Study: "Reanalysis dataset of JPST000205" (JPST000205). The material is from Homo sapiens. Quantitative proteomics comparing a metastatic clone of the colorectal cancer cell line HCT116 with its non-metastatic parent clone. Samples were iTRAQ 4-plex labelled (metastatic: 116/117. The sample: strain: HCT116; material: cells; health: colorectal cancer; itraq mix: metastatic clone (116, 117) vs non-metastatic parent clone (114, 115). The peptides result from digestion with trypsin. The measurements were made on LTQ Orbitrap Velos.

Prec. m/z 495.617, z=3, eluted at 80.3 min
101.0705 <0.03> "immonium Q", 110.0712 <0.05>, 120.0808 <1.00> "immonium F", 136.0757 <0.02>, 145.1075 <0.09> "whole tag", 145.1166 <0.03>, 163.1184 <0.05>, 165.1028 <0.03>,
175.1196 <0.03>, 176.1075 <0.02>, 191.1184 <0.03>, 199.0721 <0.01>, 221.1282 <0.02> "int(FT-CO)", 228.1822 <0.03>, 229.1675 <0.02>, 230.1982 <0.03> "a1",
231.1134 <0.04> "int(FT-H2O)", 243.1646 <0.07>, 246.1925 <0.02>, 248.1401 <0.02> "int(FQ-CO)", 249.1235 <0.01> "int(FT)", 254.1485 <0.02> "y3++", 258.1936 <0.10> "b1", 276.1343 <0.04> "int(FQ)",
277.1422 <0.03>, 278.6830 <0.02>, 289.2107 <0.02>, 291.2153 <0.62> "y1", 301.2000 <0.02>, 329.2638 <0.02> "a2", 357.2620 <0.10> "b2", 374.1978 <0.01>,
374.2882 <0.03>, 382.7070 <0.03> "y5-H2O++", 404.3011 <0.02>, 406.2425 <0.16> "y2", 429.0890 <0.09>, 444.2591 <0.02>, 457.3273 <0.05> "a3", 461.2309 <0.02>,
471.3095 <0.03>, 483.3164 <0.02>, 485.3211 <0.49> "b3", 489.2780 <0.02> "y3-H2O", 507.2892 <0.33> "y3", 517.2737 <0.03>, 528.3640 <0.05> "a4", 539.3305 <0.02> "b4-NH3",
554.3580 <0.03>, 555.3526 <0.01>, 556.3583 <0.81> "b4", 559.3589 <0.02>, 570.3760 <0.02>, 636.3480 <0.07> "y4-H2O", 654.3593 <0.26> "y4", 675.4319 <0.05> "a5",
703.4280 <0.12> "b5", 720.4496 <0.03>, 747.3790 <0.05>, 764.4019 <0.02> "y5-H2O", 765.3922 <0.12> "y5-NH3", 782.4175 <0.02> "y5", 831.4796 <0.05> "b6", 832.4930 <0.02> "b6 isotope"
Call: [iTRAQ4plex]-LVQAFQFTDK[iTRAQ4plex]
Confidence: high
PTMs: an iTRAQ 4-plex tag on the N-terminus and an iTRAQ 4-plex tag on K10
Chemical formula: C64[13C]6H109N15[15N]2O18
Theoretical neutral mass: 1483.8278 Da
Matched intensity: 84%
Protein match: Peroxiredoxin-1 (PRDX1, Q06830)
Residues the ladder does not order: none